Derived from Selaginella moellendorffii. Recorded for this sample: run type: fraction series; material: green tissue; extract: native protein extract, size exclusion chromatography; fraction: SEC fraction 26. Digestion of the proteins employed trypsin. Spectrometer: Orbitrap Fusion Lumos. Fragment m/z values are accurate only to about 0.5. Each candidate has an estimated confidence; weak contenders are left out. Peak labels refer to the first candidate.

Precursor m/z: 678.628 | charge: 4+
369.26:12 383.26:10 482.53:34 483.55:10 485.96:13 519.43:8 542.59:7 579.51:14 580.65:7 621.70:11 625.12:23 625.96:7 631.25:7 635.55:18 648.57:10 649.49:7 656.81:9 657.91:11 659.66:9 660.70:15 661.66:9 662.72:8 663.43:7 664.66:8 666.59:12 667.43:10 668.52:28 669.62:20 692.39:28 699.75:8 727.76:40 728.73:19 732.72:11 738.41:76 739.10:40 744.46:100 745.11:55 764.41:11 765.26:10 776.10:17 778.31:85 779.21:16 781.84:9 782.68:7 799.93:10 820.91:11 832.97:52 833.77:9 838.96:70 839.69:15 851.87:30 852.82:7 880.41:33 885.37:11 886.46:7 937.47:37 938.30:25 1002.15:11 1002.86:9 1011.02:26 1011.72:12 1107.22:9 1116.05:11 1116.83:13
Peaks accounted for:
- 542.59: y(9)++
- 727.76: y(13)++
- 778.31: y(14)++
- 851.87: y(15)++
- 880.41: y(16)++
- 937.47: y(17)++
- 1116.05: y(20)++
- 744.46: y(20)+++
- 369.26: b(4)+
- 482.53: b(5)+
- 579.51: b(6)+
- 839.69: b(8)+
- 635.55: y(11)++ or y(5)-H2O+
- 483.55: b(5)+ isotope
- 580.65: b(6)+ isotope
Peptide matches:
1. VVVAIPIFNGFTALDAIGPYEVLHR, probability 99%
Mods: none; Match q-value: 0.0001